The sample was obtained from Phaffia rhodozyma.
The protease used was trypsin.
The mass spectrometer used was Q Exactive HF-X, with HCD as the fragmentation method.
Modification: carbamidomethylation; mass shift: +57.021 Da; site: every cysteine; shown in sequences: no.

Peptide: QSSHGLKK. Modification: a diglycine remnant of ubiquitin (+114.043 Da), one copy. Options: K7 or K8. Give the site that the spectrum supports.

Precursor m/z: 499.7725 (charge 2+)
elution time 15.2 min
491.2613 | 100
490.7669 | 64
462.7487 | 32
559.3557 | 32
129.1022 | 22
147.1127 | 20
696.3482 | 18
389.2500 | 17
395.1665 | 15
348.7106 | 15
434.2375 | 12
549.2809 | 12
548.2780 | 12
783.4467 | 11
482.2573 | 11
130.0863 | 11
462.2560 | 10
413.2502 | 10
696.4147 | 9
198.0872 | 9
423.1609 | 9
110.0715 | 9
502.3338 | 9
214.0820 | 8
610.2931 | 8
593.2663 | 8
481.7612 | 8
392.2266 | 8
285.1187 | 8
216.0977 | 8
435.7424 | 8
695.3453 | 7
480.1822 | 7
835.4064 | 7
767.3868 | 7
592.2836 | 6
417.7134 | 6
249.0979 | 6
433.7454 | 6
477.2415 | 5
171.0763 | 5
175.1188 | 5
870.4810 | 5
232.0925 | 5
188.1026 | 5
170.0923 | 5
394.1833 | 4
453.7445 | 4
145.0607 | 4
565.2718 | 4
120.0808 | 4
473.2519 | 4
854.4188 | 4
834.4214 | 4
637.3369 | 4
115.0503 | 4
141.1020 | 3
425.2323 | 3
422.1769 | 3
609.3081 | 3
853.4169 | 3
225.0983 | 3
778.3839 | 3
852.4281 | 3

K7 is the modified position, so the peptide reads QSSHGLK[+114.0429]K. When tested against y1 at 147.1127 and b7 at 852.4281, the placement at K7 holds and the placement at K8 does not.

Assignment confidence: very high, 99%
Peak labels: 147.11 y1; 389.25 y2; 502.33 y3; 559.36 y4; 696.41 y5; 348.71 y5^2; 783.45 y6; 392.23 y6^2; 870.48 y7; 435.74 y7^2; 216.10 b2; 610.29 b6; 852.43 b7; 129.10 y1-H2O; 130.09 y1-NH3; 198.09 b2-H2O; 285.12 b3-H2O; 422.18 b4-H2O; 423.16 b4-NH3; 480.18 b5-NH3; 592.28 b6-H2O; 593.27 b6-NH3; 834.42 b7-H2O; 835.41 b7-NH3; 417.71 b7-H2O^2; 188.10 a2; 490.77 prec-H2O^2; 491.26 prec-NH3^2; 225.10 internal SH; 413.25 internal GLK[+114.0429]; 110.07 Imm-H
Apparently also in the isolation window: SGSAFANTSR, 2+, precursor 499.24. Ions: 145.06 b2; 175.12 y1; 232.09 b3; 477.24 y4; 548.28 y5; 695.35 y6; 853.42 y8